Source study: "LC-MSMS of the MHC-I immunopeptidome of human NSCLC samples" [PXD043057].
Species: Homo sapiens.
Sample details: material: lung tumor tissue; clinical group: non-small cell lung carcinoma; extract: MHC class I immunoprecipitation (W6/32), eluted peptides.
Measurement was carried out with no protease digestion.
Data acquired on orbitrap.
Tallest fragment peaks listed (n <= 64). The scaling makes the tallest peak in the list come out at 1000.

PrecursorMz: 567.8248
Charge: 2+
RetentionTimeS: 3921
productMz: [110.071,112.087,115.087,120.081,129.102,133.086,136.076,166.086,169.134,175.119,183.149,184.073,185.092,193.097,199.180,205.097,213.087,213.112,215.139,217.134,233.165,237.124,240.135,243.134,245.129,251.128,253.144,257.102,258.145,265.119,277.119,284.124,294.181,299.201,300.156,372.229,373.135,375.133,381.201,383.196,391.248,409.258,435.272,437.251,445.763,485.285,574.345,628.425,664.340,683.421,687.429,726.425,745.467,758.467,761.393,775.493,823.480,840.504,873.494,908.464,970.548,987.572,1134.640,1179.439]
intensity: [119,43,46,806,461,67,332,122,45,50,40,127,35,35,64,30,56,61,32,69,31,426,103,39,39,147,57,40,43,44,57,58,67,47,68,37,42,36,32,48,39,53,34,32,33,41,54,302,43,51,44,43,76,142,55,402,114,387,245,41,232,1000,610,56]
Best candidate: FPDAIRLRF (99%)
Modifications: none
Molecular formula: C54H83N15O12
Calculated monoisotopic mass: 1133.6346 Da
Precursor error: +0.4 ppm
Intensity explained: 51%
Protein: Bifunctional apoptosis regulator (BFAR, Q9NZS9)
Residues: 95-103
Annotation: 112.087 [imm(R-NH3)], 120.081 [imm(F)], 166.086 [y1], 185.092 [PD-CO internal], 213.087 [PD internal], 217.134 [a2], 245.129 [b2], 284.124 [PDA internal], 300.156 [DAI internal], 435.272 [y3], 437.251 [y7-NH3++], 445.763 [y7++], 485.285 [b8++], 574.345 [y4-NH3], 687.429 [y5-NH3], 758.467 [y6-NH3], 775.493 [y6], 873.494 [y7-NH3], 970.548 [y8-NH3], 987.572 [y8], 1134.640 [parent]